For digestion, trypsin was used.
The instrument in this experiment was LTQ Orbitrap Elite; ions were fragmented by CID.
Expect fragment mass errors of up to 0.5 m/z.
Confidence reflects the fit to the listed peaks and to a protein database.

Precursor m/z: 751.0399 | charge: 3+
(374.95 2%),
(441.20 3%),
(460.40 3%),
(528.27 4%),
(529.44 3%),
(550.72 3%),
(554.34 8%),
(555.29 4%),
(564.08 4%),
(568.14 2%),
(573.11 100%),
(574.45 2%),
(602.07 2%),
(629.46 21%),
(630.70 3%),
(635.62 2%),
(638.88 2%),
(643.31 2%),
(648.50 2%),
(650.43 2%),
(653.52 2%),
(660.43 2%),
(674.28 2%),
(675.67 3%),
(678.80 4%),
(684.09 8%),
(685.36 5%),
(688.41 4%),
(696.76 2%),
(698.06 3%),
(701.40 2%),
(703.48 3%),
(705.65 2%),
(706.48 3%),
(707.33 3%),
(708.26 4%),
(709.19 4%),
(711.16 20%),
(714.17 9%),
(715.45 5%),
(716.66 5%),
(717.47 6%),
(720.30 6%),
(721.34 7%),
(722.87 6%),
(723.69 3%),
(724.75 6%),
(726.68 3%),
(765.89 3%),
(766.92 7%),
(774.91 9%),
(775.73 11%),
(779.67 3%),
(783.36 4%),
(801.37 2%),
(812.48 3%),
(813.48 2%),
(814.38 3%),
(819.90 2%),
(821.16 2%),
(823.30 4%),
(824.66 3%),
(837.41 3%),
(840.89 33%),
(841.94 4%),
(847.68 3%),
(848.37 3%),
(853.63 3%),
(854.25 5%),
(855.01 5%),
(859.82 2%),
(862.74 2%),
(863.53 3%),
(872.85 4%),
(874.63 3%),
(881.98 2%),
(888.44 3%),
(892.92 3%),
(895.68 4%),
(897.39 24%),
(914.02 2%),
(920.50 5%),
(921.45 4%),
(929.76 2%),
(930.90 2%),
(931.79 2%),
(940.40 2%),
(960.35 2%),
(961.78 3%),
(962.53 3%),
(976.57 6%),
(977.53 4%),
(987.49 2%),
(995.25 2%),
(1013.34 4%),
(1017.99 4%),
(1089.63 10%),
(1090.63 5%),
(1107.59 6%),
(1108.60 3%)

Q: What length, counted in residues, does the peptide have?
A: Its length is 18 residues.

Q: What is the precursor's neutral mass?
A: 2250.098 Da, from (m/z − 1.00728) × 3.

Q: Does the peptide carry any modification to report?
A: Nope.

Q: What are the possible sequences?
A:
  ESLELMQYLPQHTIETYR [99%]

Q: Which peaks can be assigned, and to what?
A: y(9)^2 = 573.11 | y(10)^2 = 629.46 | y(11)^2 = 711.16 | y(12)^2 = 774.91 | y(13)^2 = 840.89 | y(14)^2 = 897.39 | b(9)-H2O = 1089.63 | b(9)-H2O+i = 1090.63 | b(9) = 1107.59 | b(9)+i = 1108.60

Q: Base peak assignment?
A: Peak at m/z 573.11, assigned y(9)^2: the last 9 residues (PQHTIETYR), charge 2+.

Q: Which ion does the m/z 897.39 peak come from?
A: m/z 897.39: y(14)^2, the last 14 residues (LMQYLPQHTIETYR), charge 2+.